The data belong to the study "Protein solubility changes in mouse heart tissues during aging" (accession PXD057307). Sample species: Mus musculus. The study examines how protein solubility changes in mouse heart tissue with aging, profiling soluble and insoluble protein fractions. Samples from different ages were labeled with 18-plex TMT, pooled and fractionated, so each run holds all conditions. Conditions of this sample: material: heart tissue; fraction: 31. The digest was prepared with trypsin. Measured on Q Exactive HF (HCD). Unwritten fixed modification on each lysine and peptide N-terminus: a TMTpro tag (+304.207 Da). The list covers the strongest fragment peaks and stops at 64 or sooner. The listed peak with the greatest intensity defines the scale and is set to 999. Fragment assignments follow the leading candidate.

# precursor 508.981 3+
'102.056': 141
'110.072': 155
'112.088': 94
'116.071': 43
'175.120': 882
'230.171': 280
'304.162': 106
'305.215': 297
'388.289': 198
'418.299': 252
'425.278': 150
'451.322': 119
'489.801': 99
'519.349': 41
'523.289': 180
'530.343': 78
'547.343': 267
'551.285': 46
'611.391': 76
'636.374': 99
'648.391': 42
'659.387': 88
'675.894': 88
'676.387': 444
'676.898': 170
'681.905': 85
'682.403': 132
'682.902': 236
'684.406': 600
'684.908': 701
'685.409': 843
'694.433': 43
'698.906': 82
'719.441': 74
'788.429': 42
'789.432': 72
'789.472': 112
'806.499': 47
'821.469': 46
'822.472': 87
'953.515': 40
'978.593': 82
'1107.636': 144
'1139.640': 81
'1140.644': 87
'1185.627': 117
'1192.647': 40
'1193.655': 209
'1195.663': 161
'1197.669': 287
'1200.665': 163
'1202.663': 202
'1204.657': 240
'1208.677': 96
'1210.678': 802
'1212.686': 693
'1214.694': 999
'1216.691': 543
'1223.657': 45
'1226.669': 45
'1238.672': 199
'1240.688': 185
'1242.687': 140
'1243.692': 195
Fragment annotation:
- 175.12: y1
- 304.16: y2
- 425.28: y4++
- 978.59: y5
- 489.80: y5++
- 1107.64: y6
- 418.30: b1
- 547.34: b2
- 676.39: b3
- 789.47: b4
- 611.39: b5++
- 719.44: y3-NH3
- 519.35: a2
- 648.39: a3
- 102.06: imm(E)
- 112.09: imm(R-NH3)
- 305.22: tag ion
Putative peptide: LEEIKER (85%) or LEELKER (10%)
These differ only by I and L, which have the same mass.
Molecular formula: C55[13C]14H119N13[15N]4O20 | Bonds covered: 6 of 6 | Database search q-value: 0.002 | Precursor neutral mass: 1523.921 Da | Residues whose order the peaks leave open: none